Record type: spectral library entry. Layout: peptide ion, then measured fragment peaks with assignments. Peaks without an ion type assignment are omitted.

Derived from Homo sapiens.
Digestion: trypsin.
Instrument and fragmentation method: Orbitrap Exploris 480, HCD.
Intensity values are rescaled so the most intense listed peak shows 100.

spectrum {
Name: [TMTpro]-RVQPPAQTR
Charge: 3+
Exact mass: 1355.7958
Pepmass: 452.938
Peak m/z,RA,ion
112.087,18,immonium R-NH3
158.092,25,y1-NH3
175.119,64,y1
231.161,15,b1(2+)
259.140,13,y2-NH3
276.166,9,y2
286.660,9,y5(2+)
305.214,8,intact tag
335.187,16,y6(2+)
344.724,24,b3(2+)
393.251,7,b4(2+)
394.208,6,internal QPPA
441.777,6,b5(2+)
475.261,11,y4
477.295,28,b6(2+)
532.320,7,b7-H2O(2+)
541.324,22,b7(2+)
543.356,32,b2-NH3
555.282,6,y5-NH3
560.383,15,b2
572.314,62,y5
652.339,18,y6-NH3
669.367,100,y6
671.415,22,b3-NH3
688.442,6,b3
780.397,11,y7-NH3
797.422,19,y7
896.493,32,y8
}
Match confidence: almost certain